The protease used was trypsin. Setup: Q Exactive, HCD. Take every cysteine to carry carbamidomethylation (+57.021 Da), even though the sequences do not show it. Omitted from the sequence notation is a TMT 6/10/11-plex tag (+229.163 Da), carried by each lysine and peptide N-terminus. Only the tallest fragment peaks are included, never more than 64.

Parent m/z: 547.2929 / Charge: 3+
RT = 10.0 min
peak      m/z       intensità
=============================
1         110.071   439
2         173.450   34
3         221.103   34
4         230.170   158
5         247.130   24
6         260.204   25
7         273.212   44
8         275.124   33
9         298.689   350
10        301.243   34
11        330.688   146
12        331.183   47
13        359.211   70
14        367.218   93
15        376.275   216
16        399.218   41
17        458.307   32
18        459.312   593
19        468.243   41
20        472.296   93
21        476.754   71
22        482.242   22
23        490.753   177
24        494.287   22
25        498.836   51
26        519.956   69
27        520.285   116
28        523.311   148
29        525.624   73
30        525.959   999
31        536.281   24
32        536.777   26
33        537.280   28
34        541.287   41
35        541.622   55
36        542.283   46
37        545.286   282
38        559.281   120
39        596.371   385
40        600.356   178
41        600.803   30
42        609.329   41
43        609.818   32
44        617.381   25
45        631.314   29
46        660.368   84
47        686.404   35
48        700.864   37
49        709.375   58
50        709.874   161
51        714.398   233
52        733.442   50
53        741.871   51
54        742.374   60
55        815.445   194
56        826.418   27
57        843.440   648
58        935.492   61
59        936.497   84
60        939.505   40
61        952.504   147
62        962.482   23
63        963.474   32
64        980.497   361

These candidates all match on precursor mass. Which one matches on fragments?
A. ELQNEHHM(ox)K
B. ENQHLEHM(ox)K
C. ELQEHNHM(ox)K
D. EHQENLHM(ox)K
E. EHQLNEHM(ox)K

The peptide is ELQNEHHM(ox)K (A).

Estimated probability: 99%
Identified fragments: immonium H (110.07) | cleaved tag (230.17) | y3-64^2 (298.69) | y3^2 (330.69) | b1 (359.21) | y4-64^2 (367.22) | y1 (376.28) | y4^2 (399.22) | y2-64 (459.31) | b2 (472.30) | b6-17^2 (482.24) | b6^2 (490.75) | y2 (523.31) | precursor-64^3 (525.96) | precursor-18^3 (541.29) | precursor-17^3 (541.62) | b7^2 (559.28) | y3-64 (596.37) | b3 (600.36) | y3 (660.37) | a4 (686.40) | b4 (714.40) | a5 (815.45) | b5-17 (826.42) | b5 (843.44) | a6 (952.50) | b6-18 (962.48) | b6-17 (963.47) | b6 (980.50)